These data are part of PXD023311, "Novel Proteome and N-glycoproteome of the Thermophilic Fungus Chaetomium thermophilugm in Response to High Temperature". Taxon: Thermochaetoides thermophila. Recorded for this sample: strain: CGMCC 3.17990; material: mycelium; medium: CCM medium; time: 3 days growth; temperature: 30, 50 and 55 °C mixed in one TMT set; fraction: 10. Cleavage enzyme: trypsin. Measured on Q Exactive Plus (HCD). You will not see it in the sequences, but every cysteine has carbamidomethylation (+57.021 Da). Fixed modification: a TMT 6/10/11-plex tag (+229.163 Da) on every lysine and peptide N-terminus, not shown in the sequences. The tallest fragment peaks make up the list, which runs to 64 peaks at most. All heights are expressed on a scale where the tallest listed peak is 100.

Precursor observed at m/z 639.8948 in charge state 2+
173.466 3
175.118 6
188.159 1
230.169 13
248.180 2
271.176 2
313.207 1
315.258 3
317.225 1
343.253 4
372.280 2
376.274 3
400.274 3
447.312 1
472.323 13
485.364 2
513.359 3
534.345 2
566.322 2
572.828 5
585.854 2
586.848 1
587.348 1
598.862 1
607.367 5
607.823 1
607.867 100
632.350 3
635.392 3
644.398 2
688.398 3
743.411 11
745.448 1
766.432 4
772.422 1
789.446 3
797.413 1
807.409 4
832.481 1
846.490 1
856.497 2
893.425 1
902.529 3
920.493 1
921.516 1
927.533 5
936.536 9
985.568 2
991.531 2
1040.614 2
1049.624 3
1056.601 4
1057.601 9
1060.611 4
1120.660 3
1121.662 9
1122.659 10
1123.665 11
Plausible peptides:
1. IGIMTSAK (0.90)
Mods: only the fixed ones; Elemental formula: C51[13C]8H105N11[15N]2O15S; Theoretical neutral mass: 1277.7783 Da; Protein: Uncharacterized protein (CTHT_0060540, G0SF23); Position in protein: 181-188; Protein's organism: Chaetomium thermophilum; Observed mass: 1277.775 Da; Stretches of unproven order: none
Peaks accounted for: 376.27 y1, 447.31 y2, 534.35 y3, 635.39 y4, 766.43 y5, 936.54 y7, 343.25 b1, 400.27 b2, 513.36 b3, 644.40 b4, 745.45 b5, 832.48 b6, 315.26 a1, 372.28 a2, 485.36 a3, 230.17 tag ion
Probably mixed in: M[Oxidation]LTTDLALR, charge 2, m/z 639.87; its peaks: 175.12 y1, 472.32 y4, 587.35 y5, 688.40 y6, 789.45 y7, 807.41 b5, 902.53 y8, 920.49 b6, 991.53 b7